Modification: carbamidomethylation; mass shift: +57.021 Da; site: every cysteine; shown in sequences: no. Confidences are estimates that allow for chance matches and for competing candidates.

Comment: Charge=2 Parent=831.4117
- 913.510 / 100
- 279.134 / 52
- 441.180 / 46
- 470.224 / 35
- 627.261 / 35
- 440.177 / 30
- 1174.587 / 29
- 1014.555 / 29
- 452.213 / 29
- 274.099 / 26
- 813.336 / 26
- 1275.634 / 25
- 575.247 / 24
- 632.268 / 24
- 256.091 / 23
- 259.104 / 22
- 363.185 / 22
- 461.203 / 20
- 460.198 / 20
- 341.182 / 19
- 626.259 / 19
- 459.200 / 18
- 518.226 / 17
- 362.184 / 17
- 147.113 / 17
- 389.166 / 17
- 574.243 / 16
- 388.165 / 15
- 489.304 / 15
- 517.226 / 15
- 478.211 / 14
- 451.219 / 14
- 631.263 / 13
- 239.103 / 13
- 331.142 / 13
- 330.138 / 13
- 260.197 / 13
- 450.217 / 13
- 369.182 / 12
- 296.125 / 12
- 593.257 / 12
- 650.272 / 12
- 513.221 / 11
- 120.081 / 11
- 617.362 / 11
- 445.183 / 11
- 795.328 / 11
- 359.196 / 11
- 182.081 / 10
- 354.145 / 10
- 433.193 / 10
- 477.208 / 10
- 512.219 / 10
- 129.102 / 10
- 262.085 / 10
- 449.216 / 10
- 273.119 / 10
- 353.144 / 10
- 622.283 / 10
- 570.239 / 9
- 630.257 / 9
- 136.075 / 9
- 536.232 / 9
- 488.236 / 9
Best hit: EGSLTCTPAQQTQIK, 0.99
Modifications: only the fixed ones
Formula: C68H116N20O26S
Monoisotopic mass: 1660.8090 Da
Share of listed intensity explained: 28%
Neutral mass: 1660.809 Da
Identified fragments:
129.102,y1-H2O
147.113,y1
256.091,b3-H2O
260.197,y2
470.224,b5-H2O
488.236,b5
489.304,y4
617.362,y5
630.257,b6-H2O
913.510,y8
1014.555,y9
1174.587,y10
1275.634,y11

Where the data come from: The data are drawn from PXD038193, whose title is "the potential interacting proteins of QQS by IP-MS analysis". Source organism: Arabidopsis thaliana. Anthers at flower stages 12-15 were collected; proteins were immunoprecipitated via the FLAG or GFP tag and analysed by LC-MS/MS on an LTQ instrument. The sample: material: anthers; time: flower stage 12-15; genotype: wild type; extract: anti-FLAG immunoprecipitation. Proteins were digested with trypsin. Setup: LTQ, HCD.